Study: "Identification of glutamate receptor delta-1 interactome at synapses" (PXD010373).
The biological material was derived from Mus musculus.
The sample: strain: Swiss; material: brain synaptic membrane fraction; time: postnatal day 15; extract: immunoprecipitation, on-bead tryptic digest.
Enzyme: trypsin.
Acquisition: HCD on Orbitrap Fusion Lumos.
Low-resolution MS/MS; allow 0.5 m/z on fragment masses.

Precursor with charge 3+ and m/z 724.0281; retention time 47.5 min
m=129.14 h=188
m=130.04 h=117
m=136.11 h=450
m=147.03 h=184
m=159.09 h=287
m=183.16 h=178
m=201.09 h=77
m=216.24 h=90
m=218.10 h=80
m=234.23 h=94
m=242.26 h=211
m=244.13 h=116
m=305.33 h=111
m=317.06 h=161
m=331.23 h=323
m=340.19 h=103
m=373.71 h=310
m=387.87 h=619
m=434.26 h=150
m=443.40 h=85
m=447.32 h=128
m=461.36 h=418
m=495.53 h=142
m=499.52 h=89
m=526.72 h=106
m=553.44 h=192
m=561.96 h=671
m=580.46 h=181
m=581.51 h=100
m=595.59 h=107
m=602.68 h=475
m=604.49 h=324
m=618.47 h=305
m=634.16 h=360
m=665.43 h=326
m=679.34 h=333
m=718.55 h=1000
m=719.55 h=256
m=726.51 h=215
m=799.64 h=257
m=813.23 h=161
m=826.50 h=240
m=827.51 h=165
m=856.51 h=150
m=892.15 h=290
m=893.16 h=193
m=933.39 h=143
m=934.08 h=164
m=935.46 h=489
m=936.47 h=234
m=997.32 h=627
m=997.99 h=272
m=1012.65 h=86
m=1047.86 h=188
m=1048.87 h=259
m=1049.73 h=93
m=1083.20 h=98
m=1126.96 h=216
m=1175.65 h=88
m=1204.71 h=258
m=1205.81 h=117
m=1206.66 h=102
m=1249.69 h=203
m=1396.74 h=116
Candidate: TERHHLFSNITDVWEASK - 99%
PTMs: none; Calculated monoisotopic mass: 2169.0603 Da; Error: +1.0 ppm; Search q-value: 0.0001; Source protein: Rho guanine nucleotide exchange factor 26 (Arhgef26, D3YYY8); Location: 476-493
Annotated peaks: 129.14 y1-H2O | 147.03 y1 | 159.09 immonium W | 216.24 y2-H2O | 218.10 y4 2+ | 234.23 y2 | 305.33 y3 | 331.23 b5 2+ | 387.87 b6 2+ | 434.26 y4 | 461.36 b7 2+ | 561.96 b9 2+ | 595.59 y15 3+ | 618.47 b10 2+ | 726.51 b12 2+ | 933.39 b15 2+ | 935.46 y8 | 936.47 y8 isotope | 1012.65 b17 2+ | 1249.69 y11 | 1396.74 y12